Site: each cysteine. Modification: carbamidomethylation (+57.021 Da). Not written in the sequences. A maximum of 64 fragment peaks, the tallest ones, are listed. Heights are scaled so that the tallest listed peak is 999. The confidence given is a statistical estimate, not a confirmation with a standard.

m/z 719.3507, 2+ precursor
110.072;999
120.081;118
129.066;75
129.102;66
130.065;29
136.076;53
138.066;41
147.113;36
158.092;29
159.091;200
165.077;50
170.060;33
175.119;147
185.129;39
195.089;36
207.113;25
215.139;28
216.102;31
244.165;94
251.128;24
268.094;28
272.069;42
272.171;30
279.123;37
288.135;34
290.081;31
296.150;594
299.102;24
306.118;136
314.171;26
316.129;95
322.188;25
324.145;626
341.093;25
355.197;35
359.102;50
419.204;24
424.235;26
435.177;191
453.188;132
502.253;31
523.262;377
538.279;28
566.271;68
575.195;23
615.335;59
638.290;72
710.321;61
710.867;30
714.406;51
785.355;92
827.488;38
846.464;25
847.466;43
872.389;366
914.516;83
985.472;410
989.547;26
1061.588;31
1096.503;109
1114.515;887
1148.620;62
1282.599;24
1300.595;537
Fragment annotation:
ion	m/z
y1+ +K	147.113
y2+ +P	244.165
y4+ +EE	502.253
y5+ +L	615.335
y6+ +V	714.406
y7+ +L	827.488
y8+ +S	914.516
y9+ +F	1061.588
y10+ +S	1148.620
b2+ +EC	290.081
y1-H2O+	129.102
y3-H2O+	355.197
b2-H2O+	272.069
b3-H2O+	359.102
immonium F	120.081
Hits:
- ECSFSLVLEEPK, 90%
Formula: C63H100N14O22S
Share of listed intensity explained: 10%
Backbone bonds with an ion: 9 of 11
Source protein: Na/Ca exchanger (Q9ET72)
Residues: 16-27
Organism: Mus musculus
Measured neutral mass: 1436.687 Da
Order not shown by the fragments: E1-C2
Another precursor seems to contribute: HWEISFDSNFR, charge 2, m/z 719.33; its peaks: y1+ 175.119, y2+ 322.188, b2+ 324.145, b3+ 453.188, y4+ 523.262, b4+ 566.271, y5+ 638.290, y6+ 785.355, y7+ 872.389, y8+ 985.472, y9+ 1114.515, y10+ 1300.595

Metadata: Sample source (organism): Mus musculus. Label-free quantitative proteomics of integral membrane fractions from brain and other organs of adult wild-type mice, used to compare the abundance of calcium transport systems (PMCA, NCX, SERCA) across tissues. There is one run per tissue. Recorded for this sample: genotype: wild type; material: kidney; extract: integral membrane fraction (carbonate-extracted); time: adult. Protease: trypsin.